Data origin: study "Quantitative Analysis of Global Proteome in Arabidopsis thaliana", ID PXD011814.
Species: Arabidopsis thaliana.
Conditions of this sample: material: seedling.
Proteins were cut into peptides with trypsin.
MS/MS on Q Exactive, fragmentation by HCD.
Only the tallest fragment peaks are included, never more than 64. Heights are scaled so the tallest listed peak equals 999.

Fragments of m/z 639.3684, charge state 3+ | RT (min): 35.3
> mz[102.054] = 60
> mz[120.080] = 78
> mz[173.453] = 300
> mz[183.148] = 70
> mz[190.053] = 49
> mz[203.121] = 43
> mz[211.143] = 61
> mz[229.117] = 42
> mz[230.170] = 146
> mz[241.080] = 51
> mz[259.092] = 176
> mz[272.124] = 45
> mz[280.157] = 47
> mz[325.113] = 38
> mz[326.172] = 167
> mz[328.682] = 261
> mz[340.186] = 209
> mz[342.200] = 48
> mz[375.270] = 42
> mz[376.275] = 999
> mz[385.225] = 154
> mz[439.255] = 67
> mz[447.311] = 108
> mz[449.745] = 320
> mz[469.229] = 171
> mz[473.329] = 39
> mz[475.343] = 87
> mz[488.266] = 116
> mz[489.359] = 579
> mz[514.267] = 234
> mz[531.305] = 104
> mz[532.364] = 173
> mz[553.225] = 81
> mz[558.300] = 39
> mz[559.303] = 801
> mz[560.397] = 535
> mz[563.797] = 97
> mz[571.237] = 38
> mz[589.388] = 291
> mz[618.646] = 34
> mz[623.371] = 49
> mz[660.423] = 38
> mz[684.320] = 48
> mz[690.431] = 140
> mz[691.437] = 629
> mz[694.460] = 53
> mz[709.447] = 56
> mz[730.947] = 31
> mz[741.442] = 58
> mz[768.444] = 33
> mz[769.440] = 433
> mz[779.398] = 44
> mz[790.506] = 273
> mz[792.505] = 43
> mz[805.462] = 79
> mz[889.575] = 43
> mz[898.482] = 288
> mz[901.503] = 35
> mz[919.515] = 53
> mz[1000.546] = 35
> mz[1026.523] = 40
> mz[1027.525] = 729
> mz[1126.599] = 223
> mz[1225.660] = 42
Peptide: [+229.1629]-SGNAPLEEVVMALK[+229.1629] (confidence 99%)
Modified residues: a TMT 6/10/11-plex tag on the N-terminus and a TMT 6/10/11-plex tag on K14
Molecular formula: C79[13C]8H148N18[15N]2O25S
Calculated monoisotopic mass: 1915.0854 Da
Error: -1.1 ppm
Observed mass: 1915.083 Da
Order not fixed by the main ion series: S1-N3, P5-L6
Ions assigned: 376.28 y1; 489.36 y2; 560.40 y3; 691.44 y4; 790.51 y5; 889.58 y6; 488.27 b3; 559.30 b4; 769.44 b6; 898.48 b7; 1027.53 b8; 1126.60 b9; 1225.66 b10; 531.31 a4; 741.44 a6; 183.15 internal PL-CO; 211.14 internal PL; 229.12 internal EV; 241.08 internal EE-H2O; 259.09 internal EE; 340.19 internal PLE; 469.23 internal PLEE; 102.05 E immonium; 230.17 whole tag